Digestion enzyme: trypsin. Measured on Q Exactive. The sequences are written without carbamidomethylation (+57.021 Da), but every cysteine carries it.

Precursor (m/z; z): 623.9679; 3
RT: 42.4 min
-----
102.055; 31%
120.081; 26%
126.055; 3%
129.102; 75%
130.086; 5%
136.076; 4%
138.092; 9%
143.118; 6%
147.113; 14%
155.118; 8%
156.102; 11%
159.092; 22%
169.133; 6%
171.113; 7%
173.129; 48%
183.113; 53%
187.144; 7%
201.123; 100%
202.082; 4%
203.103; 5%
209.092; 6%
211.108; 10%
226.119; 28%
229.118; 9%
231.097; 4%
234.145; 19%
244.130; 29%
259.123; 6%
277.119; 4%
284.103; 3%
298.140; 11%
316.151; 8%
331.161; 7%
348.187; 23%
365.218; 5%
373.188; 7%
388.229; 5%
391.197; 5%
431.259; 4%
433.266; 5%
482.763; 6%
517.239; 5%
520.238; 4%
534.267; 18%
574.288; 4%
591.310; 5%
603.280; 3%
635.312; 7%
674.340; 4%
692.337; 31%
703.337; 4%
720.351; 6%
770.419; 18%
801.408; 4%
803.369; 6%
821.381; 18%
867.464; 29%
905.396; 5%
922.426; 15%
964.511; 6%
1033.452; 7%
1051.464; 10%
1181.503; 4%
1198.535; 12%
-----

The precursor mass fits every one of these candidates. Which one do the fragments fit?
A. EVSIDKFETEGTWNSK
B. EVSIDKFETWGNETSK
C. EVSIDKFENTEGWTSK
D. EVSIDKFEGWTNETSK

The answer is A. Matched b and y ion counts: 12 for A, 9 for B, 8 for C and 8 for D.

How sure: very strong, 99%
Fragment annotation: y1 147.113, y2 234.145, y3 348.187, y4 534.267, y5 635.312, y6 692.337, y7 821.381, y8 922.426, y9 1051.464, y10 1198.535, b2 229.118, b3 316.151, y1-H2O 129.102, y1-NH3 130.086, y3-NH3 331.161, y4-NH3 517.239, y4-NH3++ 259.123, y7-H2O 803.369, y8-NH3 905.396, y9-H2O 1033.452, y10-NH3 1181.503, b2-H2O 211.108, b3-H2O 298.140, b7-H2O 801.408, a1 102.055, a2 201.123, int NS 202.082, int ET-CO 203.103, int ET 231.097, int DK 244.130, int FE 277.119, int DKF 391.197, int DKFE 520.238, Imm-F 120.081, Imm-W 159.092